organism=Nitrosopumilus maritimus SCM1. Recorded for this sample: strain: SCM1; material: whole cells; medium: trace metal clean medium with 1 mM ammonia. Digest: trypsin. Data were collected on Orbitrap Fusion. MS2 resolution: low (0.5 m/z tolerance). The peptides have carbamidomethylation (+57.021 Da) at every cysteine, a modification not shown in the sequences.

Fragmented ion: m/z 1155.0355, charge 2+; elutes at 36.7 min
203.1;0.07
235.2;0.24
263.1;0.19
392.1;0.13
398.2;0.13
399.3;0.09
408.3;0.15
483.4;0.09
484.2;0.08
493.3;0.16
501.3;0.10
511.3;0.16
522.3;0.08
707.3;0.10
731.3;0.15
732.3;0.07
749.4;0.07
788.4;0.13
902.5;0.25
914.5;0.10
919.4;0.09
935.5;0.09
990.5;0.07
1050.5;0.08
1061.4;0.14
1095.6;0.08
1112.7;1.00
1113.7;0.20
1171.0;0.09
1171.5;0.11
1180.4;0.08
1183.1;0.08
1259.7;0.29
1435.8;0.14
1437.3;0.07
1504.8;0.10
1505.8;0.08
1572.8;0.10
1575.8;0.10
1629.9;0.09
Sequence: VMASESEANMFPINGPEIMNK 90%
Mods: none
Mass error: +1.2 ppm
Matched intensity: 52%
Bonds covered: 9 of 20
Protein: AAA family ATPase, CDC48 subfamily (Nmar_1223, A9A5W4)
Protein positions: 232-252
Organism: Nitrosopumilus maritimus
Neutral mass: 2308.056 Da
Order taken from the database: V1-E7, P12-I13, P16-I18, M19-K21
Labelled peaks:
203.1;0.07 = a(2)
235.2;0.24 = ?
263.1;0.19 = ?
392.1;0.13 = y(3)
398.2;0.13 = ?
399.3;0.09 = ?
408.3;0.15 = ?
483.4;0.09 = ?
484.2;0.08 = ?
493.3;0.16 = ?
501.3;0.10 = ?
511.3;0.16 = ?
522.3;0.08 = ?
707.3;0.10 = ?
731.3;0.15 = y(6)
732.3;0.07 = y(6) 13C
749.4;0.07 = ?
788.4;0.13 = y(7)
902.5;0.25 = y(8)
914.5;0.10 = ?
919.4;0.09 = b(9)
935.5;0.09 = ?
990.5;0.07 = ?
1050.5;0.08 = b(10)
1061.4;0.14 = ?
1095.6;0.08 = y(10)-NH3
1112.7;1.00 = y(10)
1113.7;0.20 = y(10) 13C
1171.0;0.09 = ?
1171.5;0.11 = ?
1180.4;0.08 = b(11)-NH3
1183.1;0.08 = ?
1259.7;0.29 = y(11)
1435.8;0.14 = ?
1437.3;0.07 = ?
1504.8;0.10 = y(13)
1505.8;0.08 = y(13) 13C
1572.8;0.10 = ?
1575.8;0.10 = y(14)
1629.9;0.09 = ?